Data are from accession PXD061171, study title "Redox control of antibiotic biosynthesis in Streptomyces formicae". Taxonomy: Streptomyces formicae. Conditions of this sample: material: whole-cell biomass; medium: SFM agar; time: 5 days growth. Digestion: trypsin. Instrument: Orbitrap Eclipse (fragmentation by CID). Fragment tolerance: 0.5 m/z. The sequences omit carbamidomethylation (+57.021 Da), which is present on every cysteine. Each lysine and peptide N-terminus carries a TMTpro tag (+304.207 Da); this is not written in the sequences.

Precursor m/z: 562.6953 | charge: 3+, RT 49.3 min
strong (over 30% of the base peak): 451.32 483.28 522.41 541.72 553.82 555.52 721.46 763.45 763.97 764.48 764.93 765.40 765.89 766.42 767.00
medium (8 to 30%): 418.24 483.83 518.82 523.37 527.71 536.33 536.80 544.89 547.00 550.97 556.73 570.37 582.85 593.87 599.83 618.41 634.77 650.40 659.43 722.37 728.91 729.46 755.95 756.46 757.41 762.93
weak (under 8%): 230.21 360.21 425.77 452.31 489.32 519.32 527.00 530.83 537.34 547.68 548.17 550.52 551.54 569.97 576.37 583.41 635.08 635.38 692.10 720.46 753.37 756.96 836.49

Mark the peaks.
[(418.24, "b1"), (425.77, "b2++"), (451.32, "y1"), (452.31, "y1 isotope"), (483.28, "b3++"), (518.82, "b4++"), (522.41, "y2"), (523.37, "y2 isotope"), (582.85, "b5++"), (618.41, "b6++"), (634.77, "y6++"), (650.40, "y3"), (721.46, "y4"), (722.37, "y4 isotope"), (836.49, "y5")]

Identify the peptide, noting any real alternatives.
IKDAQAK [90%] / LKDAQAK [5%]
These differ only by I and L, which have the same mass.

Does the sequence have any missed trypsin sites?
1 (after K2).

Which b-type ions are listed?
b1, b2, b3, b4, b5 and b6.